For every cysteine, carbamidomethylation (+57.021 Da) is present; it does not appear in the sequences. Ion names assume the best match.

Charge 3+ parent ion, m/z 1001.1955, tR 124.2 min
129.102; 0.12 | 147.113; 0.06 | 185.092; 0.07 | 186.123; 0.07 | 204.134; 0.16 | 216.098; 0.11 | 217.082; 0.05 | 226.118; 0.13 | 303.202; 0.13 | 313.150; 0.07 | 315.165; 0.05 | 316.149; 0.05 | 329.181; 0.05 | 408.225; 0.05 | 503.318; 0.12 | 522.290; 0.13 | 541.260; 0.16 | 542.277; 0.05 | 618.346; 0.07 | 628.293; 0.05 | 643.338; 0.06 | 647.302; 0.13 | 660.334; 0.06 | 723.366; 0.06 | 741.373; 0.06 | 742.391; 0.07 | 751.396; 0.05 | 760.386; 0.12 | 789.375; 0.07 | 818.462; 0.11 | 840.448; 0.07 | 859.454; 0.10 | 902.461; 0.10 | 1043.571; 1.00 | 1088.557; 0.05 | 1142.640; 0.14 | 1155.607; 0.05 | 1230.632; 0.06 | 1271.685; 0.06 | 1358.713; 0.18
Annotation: y1 (147.113), y2 (204.134), y3 (303.202), y5 (503.318), y6 (618.346), y8 (818.462), y10 (1043.571), y10^2+ (522.290), y11 (1142.640), y12 (1271.685), y13 (1358.713), b7 (660.334), b8 (789.375), b9 (902.461), b13 (1230.632), y1-18 (129.102), y2-18 (186.123), b12-18 (1155.607), int. PS (185.092), int. TN (216.098), int. SE (217.082), int. PQ (226.118), int. PQS (313.150), int. VTN (315.165), int. VSE (316.149), int. QSL (329.181), int. PQSLD (541.260), int. PQSLDS (628.293), int. PSYGLE (647.302)
Ranking:
1. AAPSYGLEIVTAGVTNVSEVPQSLDSIVGK | high, 90%
Modified residues: none; Theoretical neutral mass: 3000.5655 Da; Mass error: -0.3 ppm; Matched intensity: 83%; Bond coverage: 14 of 29; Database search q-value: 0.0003; Measured neutral mass: 3000.565 Da; Order not shown by the fragments: A1-L7, V10-G13, V14-V17, P21-Q22, S23-L24, S26-I27

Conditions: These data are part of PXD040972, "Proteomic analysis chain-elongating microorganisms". Conditions of this sample: organism: Clostridium kluyveri-dominated enrichment culture; material: cell pellet; medium: mineral medium. Protease: trypsin. MS2 spectra: HCD, acquired on Q Exactive.